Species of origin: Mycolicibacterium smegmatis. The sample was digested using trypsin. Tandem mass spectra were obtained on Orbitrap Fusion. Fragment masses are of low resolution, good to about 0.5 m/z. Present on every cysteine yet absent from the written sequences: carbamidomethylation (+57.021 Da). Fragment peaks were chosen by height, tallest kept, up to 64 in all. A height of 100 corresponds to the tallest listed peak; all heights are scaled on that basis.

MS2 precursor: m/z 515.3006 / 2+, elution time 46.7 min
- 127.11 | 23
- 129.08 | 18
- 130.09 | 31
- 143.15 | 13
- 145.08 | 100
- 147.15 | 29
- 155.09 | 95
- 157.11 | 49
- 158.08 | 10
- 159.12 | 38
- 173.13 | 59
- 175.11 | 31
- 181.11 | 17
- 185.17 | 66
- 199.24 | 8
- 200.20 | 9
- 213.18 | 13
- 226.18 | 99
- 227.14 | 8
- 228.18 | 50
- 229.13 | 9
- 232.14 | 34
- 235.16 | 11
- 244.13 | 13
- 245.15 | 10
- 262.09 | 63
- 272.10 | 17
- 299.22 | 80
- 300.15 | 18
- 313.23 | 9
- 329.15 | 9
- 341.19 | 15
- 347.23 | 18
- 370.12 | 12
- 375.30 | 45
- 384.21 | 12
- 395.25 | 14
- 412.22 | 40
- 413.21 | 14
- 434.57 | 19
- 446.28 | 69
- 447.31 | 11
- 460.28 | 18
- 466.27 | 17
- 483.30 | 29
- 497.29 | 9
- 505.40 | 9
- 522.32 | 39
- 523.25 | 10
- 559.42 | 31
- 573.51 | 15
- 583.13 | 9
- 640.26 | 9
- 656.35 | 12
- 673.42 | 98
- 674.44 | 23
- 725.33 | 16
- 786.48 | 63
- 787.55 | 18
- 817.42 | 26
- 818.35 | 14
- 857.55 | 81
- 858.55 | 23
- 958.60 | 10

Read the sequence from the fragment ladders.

Precursor record: m/z 515.3006 | charge 2+ | neutral mass 1028.587 Da.

The y ladder begins at 19.018 (water plus a proton) and is read from the C-terminus:
y1 147.15: +128.13 = K/Q
y2 262.09: +114.94 = D
y3 375.30: +113.21 = L/I
y4 446.28: +70.98 = A
y5 559.42: +113.14 = L/I
y6 673.42: +114.00 = N
y7 786.48: +113.06 = L/I
y8 857.55: +71.07 = A
y9 958.60: +101.05 = T
From the final y ion to the whole peptide (MH+): 70.99 = A

From a start of one proton (1.007), the b ions read from the N-terminal end:
b2 173.13: +172.12 = possibly A + T, or D + G (order not shown)
b3 244.13: +71.00 = A

ATALNLAIDK is the matched peptide, and its calculated mass is 1028.587 Da. Caveat: nothing in these steps tells L from I or K from Q.

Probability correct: 99%
Peak annotations: 129.08 = y1-H2O, 145.08 = a2, 147.15 = y1, 155.09 = b2-H2O, 173.13 = b2, 226.18 = b3-H2O, 244.13 = b3, 262.09 = y2, 375.30 = y3, 446.28 = y4, 447.31 = y4 isotope, 559.42 = y5, 656.35 = y6-NH3, 673.42 = y6, 674.44 = y6 isotope, 786.48 = y7, 787.55 = y7 isotope, 857.55 = y8, 858.55 = y8 isotope, 958.60 = y9